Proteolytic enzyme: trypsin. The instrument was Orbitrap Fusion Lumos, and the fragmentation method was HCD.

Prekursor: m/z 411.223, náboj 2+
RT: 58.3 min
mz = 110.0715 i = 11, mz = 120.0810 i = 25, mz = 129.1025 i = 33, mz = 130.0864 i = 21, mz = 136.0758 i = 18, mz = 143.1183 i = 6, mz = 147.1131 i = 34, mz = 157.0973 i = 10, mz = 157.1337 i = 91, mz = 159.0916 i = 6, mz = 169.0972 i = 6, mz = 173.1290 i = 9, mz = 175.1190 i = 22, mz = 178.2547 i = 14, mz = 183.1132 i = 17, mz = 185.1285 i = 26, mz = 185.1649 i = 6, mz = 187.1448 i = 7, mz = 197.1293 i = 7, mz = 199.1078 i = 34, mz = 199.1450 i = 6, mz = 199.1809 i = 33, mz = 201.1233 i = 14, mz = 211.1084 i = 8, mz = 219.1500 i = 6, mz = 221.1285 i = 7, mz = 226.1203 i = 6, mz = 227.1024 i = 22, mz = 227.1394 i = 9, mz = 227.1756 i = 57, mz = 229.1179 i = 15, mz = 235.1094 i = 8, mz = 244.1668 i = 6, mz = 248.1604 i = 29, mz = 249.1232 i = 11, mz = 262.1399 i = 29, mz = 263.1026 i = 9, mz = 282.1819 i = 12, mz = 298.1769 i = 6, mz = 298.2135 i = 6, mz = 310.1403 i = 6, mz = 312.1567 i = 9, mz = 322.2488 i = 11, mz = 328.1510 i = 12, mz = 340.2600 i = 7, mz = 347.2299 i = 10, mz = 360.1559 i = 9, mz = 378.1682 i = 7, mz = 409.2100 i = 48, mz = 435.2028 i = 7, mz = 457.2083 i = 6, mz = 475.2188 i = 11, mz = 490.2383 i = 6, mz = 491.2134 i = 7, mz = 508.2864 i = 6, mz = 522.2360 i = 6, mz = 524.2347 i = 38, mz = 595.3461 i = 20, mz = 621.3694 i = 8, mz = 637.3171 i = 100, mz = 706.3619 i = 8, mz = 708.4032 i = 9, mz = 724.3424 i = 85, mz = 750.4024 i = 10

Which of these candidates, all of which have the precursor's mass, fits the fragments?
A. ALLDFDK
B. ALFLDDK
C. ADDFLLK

Best fit: A

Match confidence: 0.99
Fragment matches:
147.1131	y1 +K
262.1399	y2 +D
409.2100	y3 +F
524.2347	y4 +D
637.3171	y5 +L
750.4024	y6 +L
185.1285	b2 +AL
298.2135	b3 +L
129.1025	y1-18
130.0864	y1-17
157.1337	a2
491.2134	int. LDFD
120.0810	Imm-F